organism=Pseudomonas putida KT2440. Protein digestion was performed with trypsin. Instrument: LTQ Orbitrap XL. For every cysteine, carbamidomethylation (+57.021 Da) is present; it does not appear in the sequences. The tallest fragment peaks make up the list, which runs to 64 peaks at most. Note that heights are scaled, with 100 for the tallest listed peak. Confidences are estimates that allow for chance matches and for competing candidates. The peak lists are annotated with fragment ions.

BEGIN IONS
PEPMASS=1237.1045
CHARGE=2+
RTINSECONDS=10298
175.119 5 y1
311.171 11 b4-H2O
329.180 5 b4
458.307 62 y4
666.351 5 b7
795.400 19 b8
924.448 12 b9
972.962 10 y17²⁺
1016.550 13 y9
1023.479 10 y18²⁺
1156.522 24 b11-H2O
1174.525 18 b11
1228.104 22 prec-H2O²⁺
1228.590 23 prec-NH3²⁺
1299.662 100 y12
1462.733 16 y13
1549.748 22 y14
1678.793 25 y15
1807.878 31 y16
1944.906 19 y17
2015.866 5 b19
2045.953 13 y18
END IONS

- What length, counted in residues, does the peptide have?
  A total of 23 residues.

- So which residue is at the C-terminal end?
  R (arginine).

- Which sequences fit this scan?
  GATVVTHEESYPADVLCADGLIR
Assignment confidence: 99%
Next best: n/a

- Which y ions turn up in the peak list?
  y1, y4, y9, y12, y13, y14, y15, y16, y17 and y18.

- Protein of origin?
  D-hydantoinase/dihydropyrimidinase (pydB, A0A140FWK2), residues 7 to 29.

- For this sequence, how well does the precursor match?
  The calculated m/z is 1237.1050, so the error is -0.4 ppm.

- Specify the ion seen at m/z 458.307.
  The signal at m/z 458.307 is annotated y4: the last 4 residues (GLIR), charge 1+.